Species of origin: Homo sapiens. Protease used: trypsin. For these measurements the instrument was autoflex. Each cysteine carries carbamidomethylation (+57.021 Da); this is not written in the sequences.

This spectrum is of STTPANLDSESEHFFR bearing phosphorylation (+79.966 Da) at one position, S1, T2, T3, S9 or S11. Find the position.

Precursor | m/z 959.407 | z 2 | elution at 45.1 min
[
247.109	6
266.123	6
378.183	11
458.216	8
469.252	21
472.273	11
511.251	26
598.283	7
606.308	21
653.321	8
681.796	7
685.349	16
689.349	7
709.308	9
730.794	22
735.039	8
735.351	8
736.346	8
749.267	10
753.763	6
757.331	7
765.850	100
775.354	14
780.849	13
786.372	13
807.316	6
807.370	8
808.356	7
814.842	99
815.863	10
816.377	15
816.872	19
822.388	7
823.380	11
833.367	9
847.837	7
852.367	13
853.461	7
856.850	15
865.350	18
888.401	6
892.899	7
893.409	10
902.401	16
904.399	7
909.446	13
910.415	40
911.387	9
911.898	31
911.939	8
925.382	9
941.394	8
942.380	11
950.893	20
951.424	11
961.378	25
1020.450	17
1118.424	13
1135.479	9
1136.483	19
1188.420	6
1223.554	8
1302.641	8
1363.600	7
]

Site: S9. Peptide: STTPANLDS[+79.9663]ESEHFFR. The ion evidence from y6 at 822.388 and y7 at 951.424 matches a modified S9 and not a modification on S11. S9 fits b7 at 685.349, y11++ at 730.794 and y13++ at 814.842; the alternative, T3, fails to. Supporting ion data: y11++ at 730.794, y13++ at 814.842 and y14++ at 865.350. Fit: S9, not T2.

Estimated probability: 98%
Peaks accounted for:
ion	m/z
y3	469.25
y4	606.31
y5	735.35
y6	822.39
y7	951.42
y8	1118.42
y11++	730.79
y13++	814.84
y14++	865.35
b5	458.22
b7	685.35
y8-H3PO4	1020.45
y9-H3PO4	1135.48
y11-H3PO4++	681.80
y13-H3PO4++	765.85
y14-H3PO4++	816.38
y14-NH3++	856.85
p-H3PO4++	910.42
p-NH3++	950.89
y14-H3PO4++ iso1	816.87